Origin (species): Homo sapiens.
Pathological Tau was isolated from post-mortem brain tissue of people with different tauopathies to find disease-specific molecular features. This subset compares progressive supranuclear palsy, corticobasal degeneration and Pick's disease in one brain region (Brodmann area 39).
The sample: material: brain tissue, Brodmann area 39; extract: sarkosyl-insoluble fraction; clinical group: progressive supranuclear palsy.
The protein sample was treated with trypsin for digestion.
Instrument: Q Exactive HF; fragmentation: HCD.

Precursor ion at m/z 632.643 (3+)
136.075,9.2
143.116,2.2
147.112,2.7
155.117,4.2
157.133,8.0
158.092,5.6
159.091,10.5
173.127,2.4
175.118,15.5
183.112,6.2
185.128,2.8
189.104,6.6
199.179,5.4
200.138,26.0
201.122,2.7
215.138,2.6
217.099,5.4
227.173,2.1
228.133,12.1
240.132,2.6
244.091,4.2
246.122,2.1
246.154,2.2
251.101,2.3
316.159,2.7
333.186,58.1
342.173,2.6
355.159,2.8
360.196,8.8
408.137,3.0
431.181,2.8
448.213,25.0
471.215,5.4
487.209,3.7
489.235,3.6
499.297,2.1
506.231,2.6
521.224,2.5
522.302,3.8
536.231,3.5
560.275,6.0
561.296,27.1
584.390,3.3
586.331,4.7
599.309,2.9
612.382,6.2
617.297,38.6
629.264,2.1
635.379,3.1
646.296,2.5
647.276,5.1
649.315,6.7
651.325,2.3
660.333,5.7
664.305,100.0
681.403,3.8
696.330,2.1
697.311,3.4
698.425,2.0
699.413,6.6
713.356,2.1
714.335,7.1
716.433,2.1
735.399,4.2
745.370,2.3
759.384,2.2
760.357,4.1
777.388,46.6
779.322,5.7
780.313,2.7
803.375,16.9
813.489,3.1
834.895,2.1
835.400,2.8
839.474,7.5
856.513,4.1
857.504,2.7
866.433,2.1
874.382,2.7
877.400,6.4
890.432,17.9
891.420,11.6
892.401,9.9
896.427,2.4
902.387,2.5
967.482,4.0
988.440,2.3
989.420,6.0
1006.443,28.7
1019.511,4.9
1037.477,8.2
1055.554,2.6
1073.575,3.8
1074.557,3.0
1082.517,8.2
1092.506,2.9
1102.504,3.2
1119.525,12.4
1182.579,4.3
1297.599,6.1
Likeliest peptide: NLNEKDYELLCLDGTR 99%
Elemental formula: C80H130N22O29S | Monoisotopic mass: 1894.9095 Da | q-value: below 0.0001 | From protein: Serotransferrin (TF, P02787) | Location: 572-587 | Precursor neutral mass: 1894.907 Da
Labelled peaks:
136.075  imm(Y)
158.092  y1-NH3
175.118  y1
189.104  internal-LC-CO
199.179  internal-LL-CO
200.138  a2
217.099  internal-LC
227.173  internal-LL
228.133  b2
244.091  internal-NE
316.159  y3-NH3
333.186  y3
342.173  b3
408.137  internal-DYE
431.181  y4-NH3
448.213  y4
471.215  b4
487.209  internal-NEKD
521.224  internal-DYEL
536.231  internal-EKDY
561.296  y5
599.309  b5
646.296  y6-H2O
647.276  y6-NH3
664.305  y6
696.330  b6-H2O
697.311  b6-NH3
713.356  y12^2
714.335  b6
759.384  y7-H2O
760.357  y7-NH3
777.388  y7
834.895  y14^2
835.400  y14^2 13C
877.400  b7
988.440  b8-H2O
989.420  b8-NH3
1006.443  b8
1019.511  y9
1102.504  b9-NH3
1119.525  b9
1182.579  y10
1297.599  y11